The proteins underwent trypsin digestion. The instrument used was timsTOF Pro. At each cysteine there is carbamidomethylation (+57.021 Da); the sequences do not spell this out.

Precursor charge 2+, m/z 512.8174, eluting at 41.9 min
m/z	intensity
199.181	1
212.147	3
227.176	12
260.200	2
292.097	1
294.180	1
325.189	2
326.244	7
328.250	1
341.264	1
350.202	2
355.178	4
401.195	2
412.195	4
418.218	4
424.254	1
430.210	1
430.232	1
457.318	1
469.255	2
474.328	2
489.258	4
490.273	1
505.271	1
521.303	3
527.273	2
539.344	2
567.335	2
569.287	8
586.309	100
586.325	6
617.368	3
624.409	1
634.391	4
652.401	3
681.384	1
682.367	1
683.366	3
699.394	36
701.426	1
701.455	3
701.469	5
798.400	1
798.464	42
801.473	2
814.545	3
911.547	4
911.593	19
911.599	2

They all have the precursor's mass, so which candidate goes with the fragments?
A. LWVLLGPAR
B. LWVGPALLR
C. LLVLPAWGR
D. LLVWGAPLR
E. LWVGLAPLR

Option C. The b and y ions that match come to 1 for A, 1 for B, 9 for C, 6 for D and 1 for E.

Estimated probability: 0.99
Fragment assignments: 586.309: y5; 798.464: y7; 699.394: y6; 227.176: b2; 569.287: y5-NH3; 326.244: b3; 418.218: y3; 911.547: y8; 412.195: internal PAWG; 489.258: y4; 355.178: internal PAW; 350.202: y6^2; 401.195: y3-NH3; 199.181: a2; 682.367: y6-NH3
Probable co-eluting peptide: IPLNLTLLK, charge 2, m/z 512.84; its peaks: 474.328: y4; 652.401: b6; 701.455: y6; 814.545: y7; 911.593: y8